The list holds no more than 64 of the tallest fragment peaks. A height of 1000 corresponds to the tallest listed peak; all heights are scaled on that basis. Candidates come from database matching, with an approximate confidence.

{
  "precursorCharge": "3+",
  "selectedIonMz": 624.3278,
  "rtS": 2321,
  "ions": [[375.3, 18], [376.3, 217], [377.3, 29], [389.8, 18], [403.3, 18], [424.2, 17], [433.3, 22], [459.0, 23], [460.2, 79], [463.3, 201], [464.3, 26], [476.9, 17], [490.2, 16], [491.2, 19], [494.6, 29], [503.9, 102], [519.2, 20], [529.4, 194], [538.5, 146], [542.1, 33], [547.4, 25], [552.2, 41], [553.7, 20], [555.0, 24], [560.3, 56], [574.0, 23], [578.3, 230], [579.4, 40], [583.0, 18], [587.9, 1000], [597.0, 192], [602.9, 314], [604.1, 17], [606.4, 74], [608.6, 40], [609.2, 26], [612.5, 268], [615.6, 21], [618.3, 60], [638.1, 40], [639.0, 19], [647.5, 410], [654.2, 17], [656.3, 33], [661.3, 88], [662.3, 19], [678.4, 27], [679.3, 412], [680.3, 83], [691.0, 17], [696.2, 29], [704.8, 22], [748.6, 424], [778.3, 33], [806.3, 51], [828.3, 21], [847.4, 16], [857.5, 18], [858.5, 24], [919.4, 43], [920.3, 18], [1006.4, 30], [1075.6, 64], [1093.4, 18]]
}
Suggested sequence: [+229.1629]-MGEMQLSSVTDSK[+229.1629] - confident, 99%
Elemental formula: C72[13C]8H137N17[15N]2O27S2; Precursor error: +1.8 ppm; Explained intensity: 73%; From protein: Rho guanine nucleotide exchange factor TIAM1 (TIAM1, Q13009); Protein's organism: Homo sapiens; Neutral mass: 1869.962 Da
Matched peaks: y1 = 376.3; y2 = 463.3; y3 = 578.3; y4 = 679.3; y6(2+) = 433.3; b4 = 678.4; b5 = 806.3; b6 = 919.4; b6(2+) = 460.2; b7 = 1006.4; b7(2+) = 503.9; b9(2+) = 597.0; b10(2+) = 647.5; b11(2+) = 704.8; b12(2+) = 748.6; y3-18 = 560.3; y4-18 = 661.3; b3-18 = 529.4; b8-18(2+) = 538.5; b9-18(2+) = 587.9; a3 = 519.2; y1 13C = 377.3; y2 13C = 464.3; y3 13C = 579.4; y4-18 13C = 662.3; y4 13C = 680.3; b6 13C = 920.3

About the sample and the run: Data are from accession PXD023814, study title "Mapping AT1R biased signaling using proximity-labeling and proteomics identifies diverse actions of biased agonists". In terms of species, the sample is from Homo sapiens. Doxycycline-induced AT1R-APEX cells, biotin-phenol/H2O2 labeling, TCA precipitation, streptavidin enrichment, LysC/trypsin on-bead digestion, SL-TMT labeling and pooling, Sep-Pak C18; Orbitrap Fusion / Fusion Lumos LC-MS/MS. Experimental condition: material: cells (streptavidin-enriched proximity-labeled proteins); genotype: doxycycline-inducible AT1R-APEX overexpression; extract: biotin-streptavidin enrichment; method: TMT multiplexed labeling, Orbitrap. Proteins were subjected to digestion with trypsin. Acquired with CID fragmentation. Expect fragment mass errors of up to 0.5 m/z.